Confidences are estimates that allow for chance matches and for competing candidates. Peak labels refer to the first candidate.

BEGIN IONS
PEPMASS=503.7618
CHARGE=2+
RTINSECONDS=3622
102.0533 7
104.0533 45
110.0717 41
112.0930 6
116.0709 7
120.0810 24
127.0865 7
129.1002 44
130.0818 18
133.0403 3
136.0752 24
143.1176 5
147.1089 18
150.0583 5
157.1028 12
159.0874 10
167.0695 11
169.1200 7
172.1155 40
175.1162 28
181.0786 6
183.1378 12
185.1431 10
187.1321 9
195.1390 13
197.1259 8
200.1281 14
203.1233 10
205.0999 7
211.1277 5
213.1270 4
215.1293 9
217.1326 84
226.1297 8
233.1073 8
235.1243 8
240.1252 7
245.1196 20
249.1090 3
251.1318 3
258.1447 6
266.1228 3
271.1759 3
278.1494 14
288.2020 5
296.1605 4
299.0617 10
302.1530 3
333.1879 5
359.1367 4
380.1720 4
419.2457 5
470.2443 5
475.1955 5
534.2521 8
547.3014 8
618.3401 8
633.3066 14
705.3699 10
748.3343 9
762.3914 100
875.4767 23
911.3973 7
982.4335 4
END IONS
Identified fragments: {"762.3914": "y7+", "104.0533": "imm(M)", "175.1162": "y1+", "875.4767": "y8+", "705.3699": "y6+", "618.3401": "y5+", "547.3014": "y4+", "258.1447": "int LGS", "419.2457": "y3+", "288.2020": "y2+", "271.1759": "y2-NH3+", "302.1530": "b3+"}
ID: MLGSAQMIR
Reliability: confident
Next best: -
PTMs: none | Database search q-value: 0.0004

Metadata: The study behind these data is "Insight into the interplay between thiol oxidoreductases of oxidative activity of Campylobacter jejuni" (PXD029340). The sample material stems from Campylobacter jejuni subsp. jejuni 81116. Sample conditions: strain: 81116; genome: CP000814; material: cells; extract: periplasmic proteins (osmotic shock, TCA precipitation); medium: BHI with 5% fetal bovine serum; time: 16-18 h; setting: microaerobic, 37 °C. Enzyme: trypsin. MS instrument: Q Exactive.